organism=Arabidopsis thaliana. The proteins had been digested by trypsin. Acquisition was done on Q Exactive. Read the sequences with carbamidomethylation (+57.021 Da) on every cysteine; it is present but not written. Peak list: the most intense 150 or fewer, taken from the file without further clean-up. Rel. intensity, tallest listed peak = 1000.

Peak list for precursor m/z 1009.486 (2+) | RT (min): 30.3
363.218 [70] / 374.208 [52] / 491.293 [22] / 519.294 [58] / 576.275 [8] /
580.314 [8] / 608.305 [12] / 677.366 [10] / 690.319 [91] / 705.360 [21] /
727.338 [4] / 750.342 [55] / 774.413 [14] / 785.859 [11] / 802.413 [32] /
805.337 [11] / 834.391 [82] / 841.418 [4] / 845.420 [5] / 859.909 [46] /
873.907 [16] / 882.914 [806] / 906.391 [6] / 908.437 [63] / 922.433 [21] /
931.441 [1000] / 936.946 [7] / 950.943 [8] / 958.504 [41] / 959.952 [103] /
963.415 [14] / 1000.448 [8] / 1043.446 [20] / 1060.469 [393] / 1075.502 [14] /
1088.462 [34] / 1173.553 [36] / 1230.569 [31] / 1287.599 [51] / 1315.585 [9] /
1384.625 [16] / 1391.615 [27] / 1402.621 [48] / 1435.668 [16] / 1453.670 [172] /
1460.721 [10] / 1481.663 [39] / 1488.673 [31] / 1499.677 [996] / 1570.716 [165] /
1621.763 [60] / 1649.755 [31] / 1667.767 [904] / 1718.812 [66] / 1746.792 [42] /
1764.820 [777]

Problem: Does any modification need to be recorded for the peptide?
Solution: Yes. Present: formylation on S8.

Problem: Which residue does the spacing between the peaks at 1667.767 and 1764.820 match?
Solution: Taking the difference yields 97.053, in agreement with proline (P), residue mass 97.053.

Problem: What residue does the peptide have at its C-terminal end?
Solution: Arginine, written R.

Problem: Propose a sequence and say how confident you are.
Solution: VGPPPAPS[Formyl]GGLPGTDNSDQAR
Confidence in the match: 90%

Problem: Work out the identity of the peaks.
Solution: 519.294 b6+, 576.275 y5+, 690.319 y6+, 750.342 y15++, 785.859 y16++, 834.391 y17++, 845.420 b10+, 873.907 y18-H2O++, 882.914 y18++, 906.391 y8+, 922.433 y19-H2O++, 931.441 y19++, 950.943 y20-H2O++, 958.504 b11+, 959.952 y20++, 963.415 y9+, 1043.446 y10-NH3+, 1060.469 y10+, 1173.553 y11+, 1230.569 y12+, 1287.599 y13+, 1384.625 y14-H2O+, 1402.621 y14+, 1481.663 y15-H2O+, 1499.677 y15+, 1570.716 y16+, 1649.755 y17-H2O+, 1667.767 y17+, 1764.820 y18+

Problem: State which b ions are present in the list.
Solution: b6, b10 and b11.

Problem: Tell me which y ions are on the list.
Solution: y5, y6, y8, y9, y10, y11, y12, y13, y14, y15, y16, y17, y18, y19 and y20.

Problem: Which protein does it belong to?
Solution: 16 kDa subunit of oxygen evolving system of photosystem II (At4g21280, A0A178UY46), residues 82 to 102 (shared; other genes: 1).

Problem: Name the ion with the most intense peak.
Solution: m/z 931.441, ion y19++, the last 19 residues (PPPAPSGGLPGTDNSDQAR), charge 2+.